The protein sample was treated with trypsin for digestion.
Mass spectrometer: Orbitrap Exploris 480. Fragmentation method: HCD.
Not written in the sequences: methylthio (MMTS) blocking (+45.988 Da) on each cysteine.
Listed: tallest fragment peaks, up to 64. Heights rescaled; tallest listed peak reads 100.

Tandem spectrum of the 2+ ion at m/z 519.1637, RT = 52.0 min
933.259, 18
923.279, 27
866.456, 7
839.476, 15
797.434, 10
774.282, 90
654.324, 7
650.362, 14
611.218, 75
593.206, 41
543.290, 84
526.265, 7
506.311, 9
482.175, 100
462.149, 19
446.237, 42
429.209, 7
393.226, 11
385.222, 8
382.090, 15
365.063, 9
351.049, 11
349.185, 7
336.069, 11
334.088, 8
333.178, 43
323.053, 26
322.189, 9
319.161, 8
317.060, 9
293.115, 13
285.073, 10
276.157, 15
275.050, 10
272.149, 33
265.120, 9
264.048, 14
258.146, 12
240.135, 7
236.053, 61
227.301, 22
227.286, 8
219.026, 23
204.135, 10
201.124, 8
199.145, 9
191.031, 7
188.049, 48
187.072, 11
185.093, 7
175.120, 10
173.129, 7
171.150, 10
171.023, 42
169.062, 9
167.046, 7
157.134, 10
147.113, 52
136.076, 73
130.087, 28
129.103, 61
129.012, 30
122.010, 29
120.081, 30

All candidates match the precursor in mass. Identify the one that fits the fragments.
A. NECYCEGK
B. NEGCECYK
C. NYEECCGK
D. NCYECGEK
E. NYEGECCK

D
Matched b and y ions: 6 for A, 3 for B, 4 for C, 8 for D and 3 for E.

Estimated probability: 0.99
Ion assignments:
- y1-H2O, 129.103
- y1-NH3, 130.087
- Imm-Y, 136.076
- y1, 147.113
- internal GE-H2O, 169.062
- internal GE, 187.072
- a2, 236.053
- y2-H2O, 258.146
- b2, 264.048
- internal YE-CO, 265.120
- y2, 276.157
- internal YE, 293.115
- y3, 333.178
- internal ECG, 336.069
- y4, 482.175
- y5-H2O, 593.206
- y5, 611.218
- y6, 774.282
- y7, 923.279